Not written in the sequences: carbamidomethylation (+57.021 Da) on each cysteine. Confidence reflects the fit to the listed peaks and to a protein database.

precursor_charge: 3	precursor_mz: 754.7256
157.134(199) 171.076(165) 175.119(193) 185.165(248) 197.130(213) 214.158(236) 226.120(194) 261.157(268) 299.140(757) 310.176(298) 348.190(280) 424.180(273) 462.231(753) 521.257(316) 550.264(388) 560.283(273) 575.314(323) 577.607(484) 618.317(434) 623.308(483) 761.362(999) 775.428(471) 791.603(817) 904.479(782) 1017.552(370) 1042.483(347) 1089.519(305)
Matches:
#1 KTCRPSTQSAQIESLLNSNK: good
Molecular formula: C92H160N30O34S | Mass error: +5.1 ppm | Matched intensity: 38% | Bond coverage: 7 of 19 | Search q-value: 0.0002
Explained peaks: 261.16 -> y2; 348.19 -> y3; 462.23 -> y4; 575.31 -> y5; 775.43 -> y7; 904.48 -> y8; 1017.55 -> y9; 623.31 -> b11^2+; 550.26 -> b10-H2O^2+

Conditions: Material from Mus musculus was analysed. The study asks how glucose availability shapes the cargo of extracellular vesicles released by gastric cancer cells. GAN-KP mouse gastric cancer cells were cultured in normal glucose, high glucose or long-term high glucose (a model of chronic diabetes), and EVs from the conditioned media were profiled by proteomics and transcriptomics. Conditions of this sample: strain: GAN-KP gastric cancer cells; material: extracellular vesicles from conditioned medium. Digestion of the proteins employed trypsin. The instrument in this experiment was Q Exactive.